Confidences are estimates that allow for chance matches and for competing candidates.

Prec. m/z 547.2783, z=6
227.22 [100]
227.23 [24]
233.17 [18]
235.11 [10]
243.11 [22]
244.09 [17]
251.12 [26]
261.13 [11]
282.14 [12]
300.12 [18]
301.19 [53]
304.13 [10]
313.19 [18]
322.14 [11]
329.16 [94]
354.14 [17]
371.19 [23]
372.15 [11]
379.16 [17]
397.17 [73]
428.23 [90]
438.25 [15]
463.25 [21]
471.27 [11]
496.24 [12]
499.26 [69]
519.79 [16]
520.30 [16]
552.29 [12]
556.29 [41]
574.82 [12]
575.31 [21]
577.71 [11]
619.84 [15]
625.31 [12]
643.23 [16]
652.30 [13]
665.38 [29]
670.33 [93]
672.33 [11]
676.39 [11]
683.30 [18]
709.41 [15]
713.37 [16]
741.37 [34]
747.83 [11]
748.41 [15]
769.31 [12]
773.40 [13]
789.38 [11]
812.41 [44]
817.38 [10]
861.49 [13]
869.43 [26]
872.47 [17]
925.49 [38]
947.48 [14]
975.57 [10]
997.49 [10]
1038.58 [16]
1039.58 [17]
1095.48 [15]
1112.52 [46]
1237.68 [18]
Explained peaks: 235.11 is internal SF | 243.11 is internal AGN | 244.09 is internal QD | 261.13 is internal IM(+15.99) | 282.14 is internal PPS | 300.12 is internal PSD | 301.19 is y3 | 304.13 is internal SSF-H2O | 313.19 is internal IAQ | 322.14 is internal SSF | 329.16 is b3 | 371.19 is b8(2+) | 372.15 is internal QQD | 397.17 is internal DPPS | 428.23 is b4 | 438.25 is y4 | 463.25 is y8(2+) | 471.27 is a5 | 496.24 is internal PPSDV | 499.26 is b5 | 519.79 is y9(2+) | 520.30 is y9(2+) iso1 | 552.29 is y5 | 556.29 is b6 | 575.31 is y10-NH3(2+) | 665.38 is y6 | 670.33 is b7 | 713.37 is a8 | 741.37 is b8 | 748.41 is y7-CH4SO | 812.41 is y7 | 861.49 is y8-CH4SO | 869.43 is b9 | 925.49 is y8 | 997.49 is b10 | 1038.58 is y9 | 1039.58 is y9 iso1 | 1095.48 is b11-NH3 | 1112.52 is b11 | 1237.68 is y11
Putative peptide: RGDVAGNAQQDPPSDVSSFIAQIIM(+15.99)LNHPGK
Confidence: 99%
Modifications: oxidation on M25
Formula: C140H224N42O47S
Precursor error: +3.4 ppm
Explained intensity: 72%
Protein's organism: Danio rerio
Order taken from the database: R1-D3, P12-I20, A21-Q22, P29-K31

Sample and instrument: This sample is of Danio rerio origin. Proteolysis was carried out with trypsin. MS2 fragmentation method: HCD.